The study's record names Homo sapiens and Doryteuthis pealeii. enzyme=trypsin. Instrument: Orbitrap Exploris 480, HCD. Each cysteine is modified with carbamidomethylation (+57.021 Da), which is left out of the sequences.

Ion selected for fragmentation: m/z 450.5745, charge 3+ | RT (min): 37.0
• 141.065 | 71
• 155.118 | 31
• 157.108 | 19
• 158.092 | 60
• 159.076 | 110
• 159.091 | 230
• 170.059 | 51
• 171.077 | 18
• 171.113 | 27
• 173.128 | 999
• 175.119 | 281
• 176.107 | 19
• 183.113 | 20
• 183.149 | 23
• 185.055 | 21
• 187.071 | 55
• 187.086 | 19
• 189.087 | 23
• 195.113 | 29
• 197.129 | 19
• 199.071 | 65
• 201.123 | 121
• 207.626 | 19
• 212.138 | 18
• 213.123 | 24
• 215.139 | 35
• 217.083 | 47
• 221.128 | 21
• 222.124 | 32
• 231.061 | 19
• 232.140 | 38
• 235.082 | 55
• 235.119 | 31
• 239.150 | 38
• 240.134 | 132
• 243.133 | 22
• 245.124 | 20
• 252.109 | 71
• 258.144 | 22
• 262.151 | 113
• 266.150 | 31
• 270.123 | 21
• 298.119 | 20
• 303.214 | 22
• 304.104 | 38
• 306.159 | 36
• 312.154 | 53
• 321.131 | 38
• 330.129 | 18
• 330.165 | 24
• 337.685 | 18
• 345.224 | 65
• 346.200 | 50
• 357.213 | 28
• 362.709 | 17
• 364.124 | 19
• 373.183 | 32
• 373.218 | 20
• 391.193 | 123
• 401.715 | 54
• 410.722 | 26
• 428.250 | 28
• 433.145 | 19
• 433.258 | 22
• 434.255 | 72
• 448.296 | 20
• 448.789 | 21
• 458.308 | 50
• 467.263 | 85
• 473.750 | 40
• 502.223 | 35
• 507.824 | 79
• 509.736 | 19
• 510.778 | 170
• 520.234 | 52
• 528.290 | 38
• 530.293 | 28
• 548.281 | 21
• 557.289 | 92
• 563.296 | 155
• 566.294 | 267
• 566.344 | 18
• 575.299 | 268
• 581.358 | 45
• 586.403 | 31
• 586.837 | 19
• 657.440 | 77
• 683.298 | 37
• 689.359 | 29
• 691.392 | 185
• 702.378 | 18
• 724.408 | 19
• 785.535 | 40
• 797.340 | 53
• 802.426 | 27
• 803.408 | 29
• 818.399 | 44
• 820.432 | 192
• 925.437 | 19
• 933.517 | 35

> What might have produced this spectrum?
SIESLEKEKMR
Est. probability: 99%

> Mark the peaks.
- 175.119: y1
- 306.159: y2
- 434.255: y3
- 563.296: y4
- 691.392: y5
- 346.200: y5^2+
- 820.432: y6
- 410.722: y6^2+
- 933.517: y7
- 467.263: y7^2+
- 510.778: y8^2+
- 575.299: y9^2+
- 201.123: b2
- 330.165: b3
- 157.108: y1-18
- 158.092: y1-17
- 337.685: y5-17^2+
- 802.426: y6-18
- 803.408: y6-17
- 401.715: y6-18^2+
- 566.294: y9-18^2+
- 183.113: b2-18
- 312.154: b3-18
- 173.128: a2
- 189.087: int. ES-28
- 199.071: int. ES-18
- 215.139: int. IE-28
- 217.083: int. ES
- 240.134: int. EK-18
- 243.133: int. IE
- 258.144: int. EK

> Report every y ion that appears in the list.
y1, y2, y3, y4, y5, y6, y7, y8 and y9.

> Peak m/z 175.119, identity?
Assignment for m/z 175.119: y1, i.e. the last residue (R), charge 1+.

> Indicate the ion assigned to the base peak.
The signal at m/z 173.128 corresponds to a2, namely the first 2 residues (SI), charge 1+, minus CO.

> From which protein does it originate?
60 kDa neurofilament protein (Q01240, Doryteuthis pealeii), residues 219 to 229; number of other genes with the same peptide: 2.